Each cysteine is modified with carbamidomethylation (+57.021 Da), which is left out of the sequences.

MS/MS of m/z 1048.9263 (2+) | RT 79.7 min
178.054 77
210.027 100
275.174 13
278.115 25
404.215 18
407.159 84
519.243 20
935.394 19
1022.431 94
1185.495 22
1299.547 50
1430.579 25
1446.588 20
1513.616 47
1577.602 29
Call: YNELM[+15.9949]MNYSDETADEGAK
Probability correct: 80%
Alternatives: YNELMM[+15.9949]NYSDETADEGAK, probability 20%
Precursor neutral mass: 2095.838 Da
Fragment annotation, assuming the first: 275.17 y(3), 278.12 b(2), 404.22 y(4), 407.16 b(3), 519.24 y(5), 935.39 y(9), 1022.43 y(10), 1185.50 y(11), 1299.55 y(12), 1430.58 y(13), 1513.62 y(14)-64, 1577.60 y(14)

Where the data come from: Cleaved with trypsin. The instrument in this experiment was Q Exactive.